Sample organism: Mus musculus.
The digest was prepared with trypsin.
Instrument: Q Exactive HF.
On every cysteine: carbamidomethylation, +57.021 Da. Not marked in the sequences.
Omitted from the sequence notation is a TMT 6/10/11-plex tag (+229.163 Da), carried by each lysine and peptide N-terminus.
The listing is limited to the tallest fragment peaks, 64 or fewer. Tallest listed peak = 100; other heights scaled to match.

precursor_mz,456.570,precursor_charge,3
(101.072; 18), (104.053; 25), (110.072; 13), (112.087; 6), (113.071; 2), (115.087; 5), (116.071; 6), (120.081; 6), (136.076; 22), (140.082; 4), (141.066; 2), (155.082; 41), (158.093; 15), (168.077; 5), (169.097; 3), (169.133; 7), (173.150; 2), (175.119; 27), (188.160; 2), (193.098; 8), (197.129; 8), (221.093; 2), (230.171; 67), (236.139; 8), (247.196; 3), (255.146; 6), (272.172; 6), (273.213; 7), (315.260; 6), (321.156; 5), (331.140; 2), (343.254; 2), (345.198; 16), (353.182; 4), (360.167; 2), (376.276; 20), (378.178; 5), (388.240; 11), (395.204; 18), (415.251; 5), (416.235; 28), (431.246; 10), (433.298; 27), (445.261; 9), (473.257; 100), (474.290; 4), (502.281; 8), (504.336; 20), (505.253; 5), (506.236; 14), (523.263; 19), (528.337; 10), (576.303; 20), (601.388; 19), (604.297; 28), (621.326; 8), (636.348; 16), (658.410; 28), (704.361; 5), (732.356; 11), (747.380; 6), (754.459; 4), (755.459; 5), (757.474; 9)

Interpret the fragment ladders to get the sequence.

Precursor m/z 456.570 at 3+ works out to 1366.688 Da neutral mass.

Beginning at water plus a proton (19.018), read the y ions from the C-terminus:
y1 175.119: +156.101 = R
y3 395.204: +220.085 = perhaps G + Y (order unknown)
y4 523.263: +128.059 = Q
y5 636.348: +113.085 = L/I
Gap from the last y ion to MH+: 731.35 = an unassigned stretch

With a proton (1.007) as the starting point, the b ladder from the N-terminus reads:
b1 345.198: +344.191 = D with the terminal +229.16
b2 416.235: +71.037 = A
b3 473.257: +57.022 = G
b4 604.297: +131.040 = M
b5 732.356: +128.059 = Q

Result: DAGMQLQ(220.085 Da)R, incomplete where a mass is shown. L = Leu or Ile.

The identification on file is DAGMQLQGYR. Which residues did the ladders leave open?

220.085: GY, 220.085 by calculation
Its calculated mass is 1366.687 Da, and the precursor gives 1366.688.

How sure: 0.99
Peak annotations: 175.12: y1, 395.20: y3, 523.26: y4, 636.35: y5, 345.20: b1, 416.24: b2, 473.26: b3, 604.30: b4, 732.36: b5, 158.09: y1-NH3, 321.16: y2-NH3, 378.18: y3-NH3, 505.25: y4-H2O, 506.24: y4-NH3, 747.38: y6-NH3, 388.24: a2, 445.26: a3, 576.30: a4, 704.36: a5, 193.10: internal-GY-CO, 221.09: internal-GY, 101.07: imm. Q, 104.05: imm. M, 112.09: imm. R-NH3, 136.08: imm. Y, 230.17: intact tag